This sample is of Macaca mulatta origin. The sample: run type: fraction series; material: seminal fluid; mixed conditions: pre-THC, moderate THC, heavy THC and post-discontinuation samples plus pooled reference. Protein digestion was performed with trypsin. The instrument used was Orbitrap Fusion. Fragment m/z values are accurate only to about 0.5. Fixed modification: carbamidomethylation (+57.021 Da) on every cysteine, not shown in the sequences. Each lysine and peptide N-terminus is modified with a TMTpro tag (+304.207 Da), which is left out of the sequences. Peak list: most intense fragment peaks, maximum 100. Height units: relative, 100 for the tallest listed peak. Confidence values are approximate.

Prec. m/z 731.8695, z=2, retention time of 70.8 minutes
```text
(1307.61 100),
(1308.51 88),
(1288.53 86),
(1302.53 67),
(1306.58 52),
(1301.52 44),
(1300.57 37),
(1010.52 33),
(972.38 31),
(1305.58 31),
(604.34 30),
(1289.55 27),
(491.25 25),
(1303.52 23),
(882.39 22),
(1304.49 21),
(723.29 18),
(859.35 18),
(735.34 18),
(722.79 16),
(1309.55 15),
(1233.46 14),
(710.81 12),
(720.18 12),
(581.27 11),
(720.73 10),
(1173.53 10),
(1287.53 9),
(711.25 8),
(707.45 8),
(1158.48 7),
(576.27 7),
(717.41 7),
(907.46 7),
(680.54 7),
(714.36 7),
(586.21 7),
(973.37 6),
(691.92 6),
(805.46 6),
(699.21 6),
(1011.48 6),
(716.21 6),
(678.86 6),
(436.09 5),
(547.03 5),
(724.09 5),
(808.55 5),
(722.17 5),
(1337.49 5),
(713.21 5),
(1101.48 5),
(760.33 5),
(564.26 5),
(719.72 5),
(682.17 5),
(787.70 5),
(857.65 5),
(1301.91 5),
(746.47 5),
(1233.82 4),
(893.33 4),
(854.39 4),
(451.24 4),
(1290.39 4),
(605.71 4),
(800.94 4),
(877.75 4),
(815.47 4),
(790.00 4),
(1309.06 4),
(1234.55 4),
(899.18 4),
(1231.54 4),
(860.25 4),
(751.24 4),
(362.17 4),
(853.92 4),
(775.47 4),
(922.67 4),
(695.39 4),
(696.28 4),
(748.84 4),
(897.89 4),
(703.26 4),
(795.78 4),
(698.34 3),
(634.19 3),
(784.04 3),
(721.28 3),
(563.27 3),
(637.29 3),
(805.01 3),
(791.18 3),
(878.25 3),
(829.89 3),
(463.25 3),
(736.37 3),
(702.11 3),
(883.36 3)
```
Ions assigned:
* 581.27 = y4
* 859.35 = y6 +MF
* 972.38 = y7 +I
* 1101.48 = y8 +E
* 362.17 = b1 +G
* 491.25 = b2 +E
* 604.34 = b3 +I
* 735.34 = b4 +M
* 882.39 = b5 +F
* 1010.52 = b6 +Q
* 1173.53 = b7 +Y
* 1288.53 = b8 +D
* 563.27 = y4-H2O
* 564.26 = y4-NH3
* 711.25 = y5-NH3
* 717.41 = b4-H2O
* 463.25 = a2
* 576.27 = a3
* 722.79 = precursor-H2O(2+)
* 736.37 = b4 M+1
* 860.25 = y6 M+1
* 883.36 = b5 M+1
* 973.37 = y7 M+1
* 1011.48 = b6 M+1
* 1289.55 = b8 M+1
Leading candidate: GEIMFQYDR (prob. 99%)
Modifications: only the fixed ones; Chemical formula: C59[13C]7H100N14[15N]2O19S; Calculated mass: 1461.7247 Da; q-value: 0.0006; Observed mass: 1461.724 Da; Residues whose order the peaks leave open: none